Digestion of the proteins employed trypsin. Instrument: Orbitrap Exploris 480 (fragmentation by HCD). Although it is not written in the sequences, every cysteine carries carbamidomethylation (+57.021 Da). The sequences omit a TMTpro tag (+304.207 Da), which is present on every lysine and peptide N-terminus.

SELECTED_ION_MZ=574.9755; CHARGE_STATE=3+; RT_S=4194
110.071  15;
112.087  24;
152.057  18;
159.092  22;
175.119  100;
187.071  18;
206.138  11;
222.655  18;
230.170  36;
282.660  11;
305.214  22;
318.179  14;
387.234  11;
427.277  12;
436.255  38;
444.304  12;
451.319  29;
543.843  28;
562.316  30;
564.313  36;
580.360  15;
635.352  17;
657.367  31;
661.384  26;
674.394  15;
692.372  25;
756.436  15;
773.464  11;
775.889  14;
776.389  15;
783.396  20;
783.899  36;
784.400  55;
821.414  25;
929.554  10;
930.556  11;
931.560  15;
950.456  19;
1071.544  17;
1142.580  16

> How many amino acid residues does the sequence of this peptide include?
12 residues long.

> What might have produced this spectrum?
MQAGEEVTELRR (99%)

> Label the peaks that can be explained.
112.087: Imm-R-NH3; 175.119: y1; 187.071: int GE; 222.655: y3^2+; 305.214: cleaved tag; 387.234: y6^2+; 427.277: y3-NH3; 436.255: b1; 444.304: y3; 564.313: b2; 635.352: b3; 657.367: y5-NH3; 674.394: y5; 692.372: b4; 756.436: y6-NH3; 773.464: y6; 821.414: b5; 950.456: b6; 1071.544: y9-NH3; 1142.580: y10-NH3

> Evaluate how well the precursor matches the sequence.
Error -0.5 ppm vs. calculated m/z 574.9758.

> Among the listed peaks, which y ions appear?
y1, y3, y5 and y6.

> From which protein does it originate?
RNA-binding protein 26 (RBM26, Q5T8P6), residues 825 to 836.

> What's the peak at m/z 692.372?
The annotation at m/z 692.372 is b4, which stands for the first 4 residues (MQAG), charge 1+.